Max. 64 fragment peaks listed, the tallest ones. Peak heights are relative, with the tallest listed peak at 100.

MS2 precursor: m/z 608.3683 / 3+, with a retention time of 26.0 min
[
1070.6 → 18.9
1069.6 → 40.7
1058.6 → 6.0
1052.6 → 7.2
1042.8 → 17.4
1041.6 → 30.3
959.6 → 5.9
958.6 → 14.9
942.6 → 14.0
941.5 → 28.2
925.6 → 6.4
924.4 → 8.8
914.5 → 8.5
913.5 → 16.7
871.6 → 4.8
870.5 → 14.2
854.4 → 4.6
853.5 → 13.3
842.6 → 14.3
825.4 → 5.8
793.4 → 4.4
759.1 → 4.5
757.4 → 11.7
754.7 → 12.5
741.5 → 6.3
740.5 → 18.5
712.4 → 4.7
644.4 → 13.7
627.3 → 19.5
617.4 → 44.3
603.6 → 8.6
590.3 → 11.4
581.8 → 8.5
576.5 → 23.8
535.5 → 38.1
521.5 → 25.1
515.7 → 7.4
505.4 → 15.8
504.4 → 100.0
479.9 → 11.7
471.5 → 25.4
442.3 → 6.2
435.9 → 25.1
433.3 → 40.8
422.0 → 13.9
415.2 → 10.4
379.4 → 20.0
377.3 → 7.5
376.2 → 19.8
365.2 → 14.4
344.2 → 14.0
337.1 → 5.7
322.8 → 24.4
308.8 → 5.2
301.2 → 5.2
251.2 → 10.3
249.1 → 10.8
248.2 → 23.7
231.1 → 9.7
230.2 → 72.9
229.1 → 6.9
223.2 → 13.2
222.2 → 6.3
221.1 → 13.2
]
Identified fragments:
b3(2+)	322.8
y1	376.2
b4(2+)	379.4
y2	433.3
b5(2+)	435.9
b6(2+)	471.5
y3	504.4
y3 M+1	505.4
b7(2+)	535.5
y9(2+)	590.3
y4	617.4
b3-NH3	627.3
b3	644.4
b4	757.4
b5-NH3	853.5
b5-NH3 M+1	854.4
b5	870.5
b5 M+1	871.6
b6	941.5
b6 M+1	942.6
b7-NH3	1052.6
b7	1069.6
b7 M+1	1070.6
Peptide call: (+229.16)-REELLAQHLAGK(+229.16)
Certainty: firm, 99%
Other candidates: -
Molecular formula: C75[13C]8H141N21[15N]2O22
Mass error: +0.0 ppm
Explained intensity: 52%
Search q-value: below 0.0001
Protein: Epiplakin (Eppk1, Q8R0W0)
Organism: Mus musculus
Neutral mass: 1822.083 Da

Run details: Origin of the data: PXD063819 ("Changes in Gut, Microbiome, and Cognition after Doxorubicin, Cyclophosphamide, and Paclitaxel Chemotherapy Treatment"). Source organism: Mus musculus. The peptides come from proteins digested with trypsin. Recorded on Orbitrap Eclipse. Expect fragment mass errors of up to 0.5 m/z.